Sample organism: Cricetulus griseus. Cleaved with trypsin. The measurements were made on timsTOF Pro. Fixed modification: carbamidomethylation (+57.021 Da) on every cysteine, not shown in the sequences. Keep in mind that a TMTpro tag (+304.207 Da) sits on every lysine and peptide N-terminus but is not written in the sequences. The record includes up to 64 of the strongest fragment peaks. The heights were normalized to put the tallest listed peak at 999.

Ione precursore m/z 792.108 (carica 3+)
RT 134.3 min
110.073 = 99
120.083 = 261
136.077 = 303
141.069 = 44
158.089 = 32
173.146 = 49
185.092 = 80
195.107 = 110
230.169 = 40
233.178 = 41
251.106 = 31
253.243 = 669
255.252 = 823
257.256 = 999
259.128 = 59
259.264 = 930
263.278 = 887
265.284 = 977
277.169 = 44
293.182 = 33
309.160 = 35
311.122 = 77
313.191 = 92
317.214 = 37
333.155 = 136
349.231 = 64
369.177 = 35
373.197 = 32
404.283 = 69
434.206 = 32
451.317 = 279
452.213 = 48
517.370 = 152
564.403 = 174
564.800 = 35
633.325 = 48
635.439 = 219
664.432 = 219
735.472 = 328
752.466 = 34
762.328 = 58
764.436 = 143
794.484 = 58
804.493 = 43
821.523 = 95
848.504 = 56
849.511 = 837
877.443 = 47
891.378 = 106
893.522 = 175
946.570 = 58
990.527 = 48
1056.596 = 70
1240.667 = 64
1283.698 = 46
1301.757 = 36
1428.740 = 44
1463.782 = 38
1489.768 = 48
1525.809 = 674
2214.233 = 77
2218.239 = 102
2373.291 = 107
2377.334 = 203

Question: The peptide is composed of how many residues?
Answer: A total of 16 residues.

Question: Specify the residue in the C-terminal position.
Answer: Residue: lysine (K).

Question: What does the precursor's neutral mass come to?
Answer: First m/z − 1.00728, then × 3: 2373.302 Da.

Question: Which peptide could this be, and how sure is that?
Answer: VLFANPPSSTYEEALK (confidence 99%)

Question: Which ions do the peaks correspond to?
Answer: 120.083 -> imm. F; 136.077 -> imm. Y; 333.155 -> int FAN; 369.177 -> int PPSS; 404.283 -> b(1); 451.317 -> y(1); 517.370 -> b(2); 564.403 -> y(2); 635.439 -> y(3); 664.432 -> b(3); 735.472 -> b(4); 821.523 -> a(5); 849.511 -> b(5); 893.522 -> y(5); 946.570 -> b(6); 1056.596 -> y(6); 1428.740 -> y(10); 1463.782 -> b(11)-H2O; 1525.809 -> y(11)